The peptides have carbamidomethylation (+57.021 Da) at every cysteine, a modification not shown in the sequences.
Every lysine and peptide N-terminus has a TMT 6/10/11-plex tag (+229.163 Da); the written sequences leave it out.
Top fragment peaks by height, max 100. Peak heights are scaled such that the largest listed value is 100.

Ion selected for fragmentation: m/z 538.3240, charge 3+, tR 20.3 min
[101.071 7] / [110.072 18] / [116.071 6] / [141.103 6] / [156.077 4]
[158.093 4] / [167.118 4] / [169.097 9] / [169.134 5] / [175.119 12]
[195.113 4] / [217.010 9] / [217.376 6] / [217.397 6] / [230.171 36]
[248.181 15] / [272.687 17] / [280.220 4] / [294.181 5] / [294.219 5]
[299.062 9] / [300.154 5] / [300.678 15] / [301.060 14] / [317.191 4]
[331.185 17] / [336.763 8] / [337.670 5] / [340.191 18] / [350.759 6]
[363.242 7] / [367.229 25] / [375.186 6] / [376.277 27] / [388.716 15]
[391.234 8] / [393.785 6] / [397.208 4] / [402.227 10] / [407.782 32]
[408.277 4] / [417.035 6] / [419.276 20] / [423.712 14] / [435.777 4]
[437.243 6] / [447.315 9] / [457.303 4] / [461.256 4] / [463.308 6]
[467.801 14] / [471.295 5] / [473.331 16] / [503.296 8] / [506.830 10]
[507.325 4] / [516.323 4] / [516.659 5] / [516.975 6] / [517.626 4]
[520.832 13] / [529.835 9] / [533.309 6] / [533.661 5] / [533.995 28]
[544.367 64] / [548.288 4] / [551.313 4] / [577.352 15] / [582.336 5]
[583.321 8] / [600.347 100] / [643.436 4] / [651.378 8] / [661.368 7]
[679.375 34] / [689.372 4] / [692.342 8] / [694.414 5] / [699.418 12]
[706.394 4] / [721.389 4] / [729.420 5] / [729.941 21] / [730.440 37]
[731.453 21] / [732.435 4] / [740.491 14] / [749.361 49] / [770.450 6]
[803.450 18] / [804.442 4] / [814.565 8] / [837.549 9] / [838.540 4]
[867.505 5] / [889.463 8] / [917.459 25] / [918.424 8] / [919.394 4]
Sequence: HPSQPPPVPAK
Estimated confidence: almost certain
Other contenders: none close
Modifications: only the fixed ones
Molecular formula: C69[13C]8H123N17[15N]2O18
Mass error: -0.1 ppm
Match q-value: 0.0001
Precursor neutral mass: 1611.950 Da
Order not shown by the fragments: P2-S3
Peak annotations: 101.071 immonium Q, 110.072 immonium H, 230.171 tag ion, 272.687 y3 2+, 294.181 int(PPV), 331.185 b4-H2O 2+, 340.191 b4 2+, 367.229 b1, 376.277 y1, 388.716 b5 2+, 391.234 int(PPPV), 419.276 y6 2+, 437.243 b6 2+, 447.315 y2, 467.801 y7 2+, 533.309 b3-H2O, 544.367 y3, 551.313 b3, 643.436 y4, 651.378 a4, 661.368 b4-H2O, 679.375 b4, 740.491 y5, 837.549 y6

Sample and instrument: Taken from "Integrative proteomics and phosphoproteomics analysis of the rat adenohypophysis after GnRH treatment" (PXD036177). The sample comes from Rattus norvegicus. Sample details: material: adenohypophysis; multiplexed conditions: negative control and GnRH (gonadorelin) treated. Protein digestion was performed with trypsin. MS2 spectra: HCD, acquired on Q Exactive HF.